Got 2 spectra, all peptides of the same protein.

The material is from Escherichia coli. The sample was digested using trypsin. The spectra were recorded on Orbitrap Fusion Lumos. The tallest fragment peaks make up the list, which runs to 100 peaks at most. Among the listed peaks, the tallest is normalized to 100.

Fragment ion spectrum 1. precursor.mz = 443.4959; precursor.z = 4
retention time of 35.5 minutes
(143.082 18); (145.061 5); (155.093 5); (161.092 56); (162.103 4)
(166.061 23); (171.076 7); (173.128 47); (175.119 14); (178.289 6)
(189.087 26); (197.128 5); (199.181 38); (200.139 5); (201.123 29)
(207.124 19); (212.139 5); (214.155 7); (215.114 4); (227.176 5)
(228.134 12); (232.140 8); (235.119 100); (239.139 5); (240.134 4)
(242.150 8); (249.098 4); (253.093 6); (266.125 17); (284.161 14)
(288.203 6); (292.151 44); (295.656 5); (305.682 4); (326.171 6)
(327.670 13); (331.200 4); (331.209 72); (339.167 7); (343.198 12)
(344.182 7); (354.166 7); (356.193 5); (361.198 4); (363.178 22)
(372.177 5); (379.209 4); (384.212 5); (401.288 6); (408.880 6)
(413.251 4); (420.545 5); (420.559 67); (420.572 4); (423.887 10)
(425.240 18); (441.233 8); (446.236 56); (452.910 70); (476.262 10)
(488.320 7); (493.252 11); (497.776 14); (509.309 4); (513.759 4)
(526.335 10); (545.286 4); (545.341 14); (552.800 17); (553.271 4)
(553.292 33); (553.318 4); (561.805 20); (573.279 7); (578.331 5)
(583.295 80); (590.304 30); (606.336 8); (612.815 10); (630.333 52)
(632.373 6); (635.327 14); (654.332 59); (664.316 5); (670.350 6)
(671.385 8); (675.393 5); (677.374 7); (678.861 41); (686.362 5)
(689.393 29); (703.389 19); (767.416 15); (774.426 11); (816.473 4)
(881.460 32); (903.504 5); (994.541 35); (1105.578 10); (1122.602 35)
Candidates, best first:
* TSLIPHQLNIAHDVGR (confident)
Ion assignments: a2 161.092 | b2-H2O 171.076 | internal-SL-CO 173.128 | y1 175.119 | b2 189.087 | internal-LI-CO 199.181 | internal-LN-CO 200.139 | internal-SL 201.123 | internal-PH-CO 207.124 | internal-QL-CO 214.155 | y2-NH3 215.114 | internal-LI 227.176 | internal-LN 228.134 | y2 232.140 | internal-PH 235.119 | internal-QL 242.150 | internal-HD 253.093 | internal-HQ 266.125 | b3-H2O 284.161 | y5++ 292.151 | y6++ 327.670 | y3 331.209 | internal-QLN 356.193 | internal-PHQ 363.178 | internal-HQL 379.209 | y7++ 384.212 | y11+++ 420.559 | y8++ 441.233 | y4 446.236 | y12+++ 452.910 | internal-IPHQ 476.262 | internal-HQLN 493.252 | y9++ 497.776 | y10-H2O++ 552.800 | y10-NH3++ 553.292 | y10++ 561.805 | y5 583.295 | internal-PHQLN 590.304 | y11++ 630.333 | y6 654.332 | y12-NH3++ 670.350 | y12++ 678.861 | internal-PHQLNI 703.389 | y7 767.416 | y8 881.460 | y9 994.541 | y10-NH3 1105.578 | y10 1122.602

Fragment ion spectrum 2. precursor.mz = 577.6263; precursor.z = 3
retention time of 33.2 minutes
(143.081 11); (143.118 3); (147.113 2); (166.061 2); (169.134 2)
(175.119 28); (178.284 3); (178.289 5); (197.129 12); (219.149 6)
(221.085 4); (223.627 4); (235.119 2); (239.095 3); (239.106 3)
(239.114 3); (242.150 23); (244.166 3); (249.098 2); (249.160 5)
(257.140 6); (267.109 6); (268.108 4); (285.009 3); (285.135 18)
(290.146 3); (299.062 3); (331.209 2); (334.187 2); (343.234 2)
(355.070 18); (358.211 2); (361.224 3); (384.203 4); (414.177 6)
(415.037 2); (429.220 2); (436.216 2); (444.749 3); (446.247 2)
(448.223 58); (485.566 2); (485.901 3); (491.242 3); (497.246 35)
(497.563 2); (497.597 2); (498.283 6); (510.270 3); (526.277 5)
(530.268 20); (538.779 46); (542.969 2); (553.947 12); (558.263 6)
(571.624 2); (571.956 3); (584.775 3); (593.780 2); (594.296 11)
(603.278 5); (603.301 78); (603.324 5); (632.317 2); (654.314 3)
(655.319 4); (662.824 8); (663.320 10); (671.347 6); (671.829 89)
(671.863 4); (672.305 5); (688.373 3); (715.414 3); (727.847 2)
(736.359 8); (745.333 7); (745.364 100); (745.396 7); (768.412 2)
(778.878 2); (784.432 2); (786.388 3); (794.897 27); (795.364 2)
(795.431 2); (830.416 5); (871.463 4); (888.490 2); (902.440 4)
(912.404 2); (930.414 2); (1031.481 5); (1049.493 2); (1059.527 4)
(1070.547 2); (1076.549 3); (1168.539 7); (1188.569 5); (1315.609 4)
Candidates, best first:
* AAVFHEGMSIIERDR (confident)
Ion assignments: b2 143.081 | y1 175.119 | y3++ 223.627 | internal-HE-CO 239.114 | b3 242.150 | internal-HE-H2O 249.098 | internal-FH-CO 257.140 | internal-HE 267.109 | internal-FH 285.135 | y2 290.146 | internal-VFH 384.203 | internal-FHE 414.177 | y3-NH3 429.220 | y7++ 444.749 | y3 446.247 | y12+++ 497.246 | a5 498.283 | y8++ 510.270 | b5 526.277 | y9-NH3++ 530.268 | y9++ 538.779 | y14+++ 553.947 | y4-NH3 558.263 | precursor-H2O+++ 571.624 | precursor-NH3+++ 571.956 | y10-H2O++ 594.296 | y10++ 603.301 | b6 655.319 | y11-H2O++ 662.824 | y11-NH3++ 663.320 | y5-NH3 671.347 | y11++ 671.829 | y5 688.373 | y12-H2O++ 736.359 | y12++ 745.364 | b14++ 778.878 | y6-NH3 784.432 | y13-NH3++ 786.388 | y13++ 794.897 | y14++ 830.416 | y7-NH3 871.463 | y7 888.490 | b9-H2O 912.404 | b9 930.414 | y9-NH3 1059.527 | y9 1076.549 | y10-NH3 1188.569

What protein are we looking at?
RNA polymerase-associated protein RapA (rapA, P60241).

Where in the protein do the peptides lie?
TSLIPHQLNIAHDVGR (152-167), AAVFHEGMSIIERDR (531-545).

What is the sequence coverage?
Of 968 residues, they cover 31 (3%).